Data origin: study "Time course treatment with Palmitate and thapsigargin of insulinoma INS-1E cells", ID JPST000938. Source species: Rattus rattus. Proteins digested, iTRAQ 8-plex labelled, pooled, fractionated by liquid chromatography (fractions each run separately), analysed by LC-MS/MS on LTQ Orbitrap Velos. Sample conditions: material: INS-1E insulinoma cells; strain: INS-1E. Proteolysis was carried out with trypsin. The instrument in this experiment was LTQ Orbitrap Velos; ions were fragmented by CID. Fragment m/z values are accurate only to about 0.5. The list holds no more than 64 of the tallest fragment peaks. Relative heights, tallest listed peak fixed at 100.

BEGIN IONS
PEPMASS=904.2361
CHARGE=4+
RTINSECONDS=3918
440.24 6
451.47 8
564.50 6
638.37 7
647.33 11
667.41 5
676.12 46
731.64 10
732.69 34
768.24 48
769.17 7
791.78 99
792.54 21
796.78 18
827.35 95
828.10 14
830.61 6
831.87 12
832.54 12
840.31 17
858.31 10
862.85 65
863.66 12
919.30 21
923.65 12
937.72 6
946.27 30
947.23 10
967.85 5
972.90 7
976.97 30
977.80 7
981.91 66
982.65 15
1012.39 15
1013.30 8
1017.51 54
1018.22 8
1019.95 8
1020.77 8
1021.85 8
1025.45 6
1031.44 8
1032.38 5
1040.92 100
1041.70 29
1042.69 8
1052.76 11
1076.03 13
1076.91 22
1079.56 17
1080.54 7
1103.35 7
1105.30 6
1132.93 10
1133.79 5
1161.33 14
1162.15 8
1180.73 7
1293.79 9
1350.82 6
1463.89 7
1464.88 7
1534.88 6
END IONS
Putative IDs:
* [+304.2054]-SW[+31.9898]SLLEQLGLAGADLAAPGVQQQLELERER (confidence 85%)
Mods: an iTRAQ 8-plex tag on the N-terminus and dioxidation on W2 | Chemical formula: C150[13C]7H257N44[15N]O52 | Theoretical neutral mass: 3612.9054 Da | Mass error: +2.7 ppm | Backbone bonds with an ion: 13 of 29 | Protein: Serine/threonine-protein kinase N1 (Pkn1, Q63433) | Neutral mass: 3612.915 Da | Order taken from the database: S1-L5, P18-R30
Assigned peaks: y13(2+) = 791.78 | y14(2+) +A = 827.35 | y15(2+) +A = 862.85 | y16(2+) +L = 919.30 | y17(2+) +D = 976.97 | y18(2+) +A = 1012.39 | y19(2+) +G = 1040.92 | y20(2+) +A = 1076.03 | y21(2+) +L = 1132.93 | y22(2+) +G = 1161.33 | b5 = 923.65 | b6 +E = 1052.76 | b7 +Q = 1180.73 | b8 +L = 1293.79 | b8(2+) = 647.33 | b9 +G = 1350.82 | b9(2+) = 676.12 | b10 +L = 1463.89 | b10(2+) = 732.69 | b11 +A = 1534.88 | b15(2+) = 946.27 | b16(2+) +A = 981.91 | b17(2+) +A = 1017.51 | b10 isotope = 1464.88